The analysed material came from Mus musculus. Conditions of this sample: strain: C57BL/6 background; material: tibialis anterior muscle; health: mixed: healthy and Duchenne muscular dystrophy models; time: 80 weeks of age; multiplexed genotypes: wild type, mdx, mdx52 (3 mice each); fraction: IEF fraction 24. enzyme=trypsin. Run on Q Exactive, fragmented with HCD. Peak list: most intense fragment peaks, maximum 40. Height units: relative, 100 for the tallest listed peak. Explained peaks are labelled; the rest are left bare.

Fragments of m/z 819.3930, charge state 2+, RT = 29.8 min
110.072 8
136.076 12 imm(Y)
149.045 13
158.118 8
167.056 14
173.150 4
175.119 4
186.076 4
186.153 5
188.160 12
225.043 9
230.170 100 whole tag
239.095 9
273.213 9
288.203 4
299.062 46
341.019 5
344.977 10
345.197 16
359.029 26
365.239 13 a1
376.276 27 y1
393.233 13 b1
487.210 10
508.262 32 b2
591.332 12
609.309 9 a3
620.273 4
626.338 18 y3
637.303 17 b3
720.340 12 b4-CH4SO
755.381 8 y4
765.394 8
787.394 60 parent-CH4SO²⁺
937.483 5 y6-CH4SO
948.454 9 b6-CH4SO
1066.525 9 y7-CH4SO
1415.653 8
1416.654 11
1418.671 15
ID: [+229.1629]-YDEM[+15.9949]VESM[+31.9898]K[+229.1629]
Confidence: 0.90
Other contenders: nothing close
PTMs: a TMT 6/10/11-plex tag on the N-terminus, oxidation on M4, dioxidation on M8 and a TMT 6/10/11-plex tag on K9; Monoisotopic mass: 1636.7730 Da; Error: -1.0 ppm; Intensity explained: 56%; Cleavages seen: 6 of 8; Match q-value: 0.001; From protein: 14-3-3 protein epsilon (Ywhae, P62259); Organism: Mus musculus; Precursor neutral mass: 1636.771 Da; Order not shown by the fragments: M4-V5, S7-M8